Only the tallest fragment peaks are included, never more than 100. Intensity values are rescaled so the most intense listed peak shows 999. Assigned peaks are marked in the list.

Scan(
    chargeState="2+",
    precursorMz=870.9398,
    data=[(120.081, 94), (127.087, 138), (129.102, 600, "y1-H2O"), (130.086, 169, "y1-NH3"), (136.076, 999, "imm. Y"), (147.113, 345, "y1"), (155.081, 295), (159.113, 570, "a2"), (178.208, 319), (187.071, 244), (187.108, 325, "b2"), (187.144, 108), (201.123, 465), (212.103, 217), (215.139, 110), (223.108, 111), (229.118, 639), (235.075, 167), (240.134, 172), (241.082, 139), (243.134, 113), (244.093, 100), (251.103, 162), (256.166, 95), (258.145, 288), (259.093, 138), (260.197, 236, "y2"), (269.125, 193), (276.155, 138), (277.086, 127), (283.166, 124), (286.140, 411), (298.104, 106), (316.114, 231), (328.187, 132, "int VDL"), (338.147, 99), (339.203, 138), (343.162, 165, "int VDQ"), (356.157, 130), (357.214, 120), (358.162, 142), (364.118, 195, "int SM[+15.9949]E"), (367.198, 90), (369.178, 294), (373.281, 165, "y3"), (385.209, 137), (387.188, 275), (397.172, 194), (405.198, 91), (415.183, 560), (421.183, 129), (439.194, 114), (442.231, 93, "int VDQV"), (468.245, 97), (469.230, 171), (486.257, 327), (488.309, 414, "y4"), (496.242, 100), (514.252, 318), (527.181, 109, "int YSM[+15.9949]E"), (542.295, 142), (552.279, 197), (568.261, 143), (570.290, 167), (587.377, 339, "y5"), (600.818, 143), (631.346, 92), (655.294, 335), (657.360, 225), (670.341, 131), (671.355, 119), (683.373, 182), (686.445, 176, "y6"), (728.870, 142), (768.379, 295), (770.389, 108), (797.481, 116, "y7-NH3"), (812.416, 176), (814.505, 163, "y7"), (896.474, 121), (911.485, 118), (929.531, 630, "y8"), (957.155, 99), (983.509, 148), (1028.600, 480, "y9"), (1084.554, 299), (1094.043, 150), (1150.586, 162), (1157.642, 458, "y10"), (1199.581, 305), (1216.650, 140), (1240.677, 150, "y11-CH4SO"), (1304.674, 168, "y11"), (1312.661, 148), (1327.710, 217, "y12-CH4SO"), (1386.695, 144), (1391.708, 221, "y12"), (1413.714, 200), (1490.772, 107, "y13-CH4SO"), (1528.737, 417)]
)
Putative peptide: SVYSM[+15.9949]EVDQVVDLLK (99%)
Modifications: oxidation on M5 | Molecular formula: C76H125N17O27S | Monoisotopic mass: 1739.8652 Da | Precursor error: -0.1 ppm | Explained intensity: 36% | Precursor neutral mass: 1739.865 Da

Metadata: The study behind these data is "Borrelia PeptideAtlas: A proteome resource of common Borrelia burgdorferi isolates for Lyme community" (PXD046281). The analysed material came from Borreliella burgdorferi. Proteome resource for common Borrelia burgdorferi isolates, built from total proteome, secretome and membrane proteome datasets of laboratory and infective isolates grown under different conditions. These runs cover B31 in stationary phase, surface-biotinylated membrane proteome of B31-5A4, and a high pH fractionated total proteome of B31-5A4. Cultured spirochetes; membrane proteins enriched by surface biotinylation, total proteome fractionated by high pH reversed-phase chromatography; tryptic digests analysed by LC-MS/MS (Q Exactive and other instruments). The sample: run type: fraction series; strain: B31-5A4; extract: total proteome, high pH reversed-phase fractionation; fraction: fraction 4.